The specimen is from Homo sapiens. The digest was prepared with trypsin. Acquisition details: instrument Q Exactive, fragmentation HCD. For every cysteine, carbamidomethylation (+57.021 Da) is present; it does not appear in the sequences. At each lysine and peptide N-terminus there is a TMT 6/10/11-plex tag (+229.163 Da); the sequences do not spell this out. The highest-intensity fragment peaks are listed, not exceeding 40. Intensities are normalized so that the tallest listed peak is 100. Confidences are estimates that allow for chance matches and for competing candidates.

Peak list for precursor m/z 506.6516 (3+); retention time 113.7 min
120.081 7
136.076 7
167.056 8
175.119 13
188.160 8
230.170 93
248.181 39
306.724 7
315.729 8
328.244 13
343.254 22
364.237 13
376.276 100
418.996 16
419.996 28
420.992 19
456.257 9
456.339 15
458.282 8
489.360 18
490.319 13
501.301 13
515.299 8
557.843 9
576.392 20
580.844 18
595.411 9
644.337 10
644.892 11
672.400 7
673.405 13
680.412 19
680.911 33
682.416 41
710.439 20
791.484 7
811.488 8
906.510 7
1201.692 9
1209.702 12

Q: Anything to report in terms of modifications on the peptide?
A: No reportable modification.

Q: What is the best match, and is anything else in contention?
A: {"LIRDTNSIK": 0.99}

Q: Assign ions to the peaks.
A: {"cleaved tag": 230.170, "b3++": 306.724, "b1": 343.254, "b4++": 364.237, "y1": 376.276, "b2": 456.339, "y2": 489.360, "b7++": 515.299, "y3": 576.392, "b3-NH3": 595.411, "y4-NH3": 673.405, "b4-NH3": 710.439, "y5": 791.484, "b5-NH3": 811.488, "y6": 906.510}

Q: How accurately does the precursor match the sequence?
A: We calculate m/z 506.6520, so the error is -0.9 ppm.

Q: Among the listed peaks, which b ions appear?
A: b1, b2, b3, b4 and b7.

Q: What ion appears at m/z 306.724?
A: Assignment for m/z 306.724: b3++, i.e. the first 3 residues (LIR), charge 2+.